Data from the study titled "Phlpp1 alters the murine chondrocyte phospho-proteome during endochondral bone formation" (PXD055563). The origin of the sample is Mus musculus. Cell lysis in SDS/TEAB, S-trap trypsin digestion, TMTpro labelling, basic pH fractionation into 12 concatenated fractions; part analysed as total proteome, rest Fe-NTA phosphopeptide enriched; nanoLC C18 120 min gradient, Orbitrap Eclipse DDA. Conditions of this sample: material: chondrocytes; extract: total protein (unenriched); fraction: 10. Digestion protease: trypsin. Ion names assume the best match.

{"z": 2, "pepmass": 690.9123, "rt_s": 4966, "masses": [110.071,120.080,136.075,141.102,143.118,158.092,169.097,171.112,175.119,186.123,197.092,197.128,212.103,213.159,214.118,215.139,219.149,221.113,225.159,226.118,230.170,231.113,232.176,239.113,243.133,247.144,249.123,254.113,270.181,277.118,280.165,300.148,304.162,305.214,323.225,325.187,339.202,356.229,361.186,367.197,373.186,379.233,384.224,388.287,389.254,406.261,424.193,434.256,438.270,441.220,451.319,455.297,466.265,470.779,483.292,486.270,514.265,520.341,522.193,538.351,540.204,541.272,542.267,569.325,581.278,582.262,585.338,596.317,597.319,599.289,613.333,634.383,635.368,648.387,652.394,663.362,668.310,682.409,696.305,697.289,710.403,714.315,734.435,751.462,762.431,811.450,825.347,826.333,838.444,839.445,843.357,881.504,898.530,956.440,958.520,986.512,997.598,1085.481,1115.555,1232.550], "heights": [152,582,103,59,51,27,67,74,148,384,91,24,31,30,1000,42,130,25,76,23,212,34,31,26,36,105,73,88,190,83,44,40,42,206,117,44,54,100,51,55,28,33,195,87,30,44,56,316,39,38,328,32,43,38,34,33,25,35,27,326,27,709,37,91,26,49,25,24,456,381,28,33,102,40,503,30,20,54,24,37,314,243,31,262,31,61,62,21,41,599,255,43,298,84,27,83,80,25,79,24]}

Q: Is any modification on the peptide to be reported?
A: Yes. Reportable: a TMTpro tag on K10.

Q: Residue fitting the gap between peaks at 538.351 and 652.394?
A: The gap amounts to 114.043; the matching residue is asparagine (N) at residue mass 114.043.

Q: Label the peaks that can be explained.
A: F immonium = 120.080, a2 = 186.123, b2-NH3 = 197.092, b2 = 214.118, b3-NH3 = 254.113, internal VGL = 270.181, cleaved tag = 305.214, a4 = 356.229, internal FVN = 361.186, b4-NH3 = 367.197, b4 = 384.224, y1 = 451.319, a5 = 455.297, b5-NH3 = 466.265, b5 = 483.292, y2-H2O = 520.341, y2 = 538.351, b6-NH3 = 613.333, y3-H2O = 634.383, y3-NH3 = 635.368, y3 = 652.394, y4-NH3 = 734.435, y4 = 751.462, y5-NH3 = 881.504, y5 = 898.530, y6 = 997.598

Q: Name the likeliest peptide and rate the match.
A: NVGLVFVNSK(+304.21)
Confidence: confident, 99%

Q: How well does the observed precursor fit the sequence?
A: Theoretical m/z = 690.9121, thus error = +0.2 ppm.

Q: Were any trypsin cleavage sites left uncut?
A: It has none.

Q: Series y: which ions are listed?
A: y1, y2, y3, y4, y5 and y6.

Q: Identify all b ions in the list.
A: b2, b4 and b5.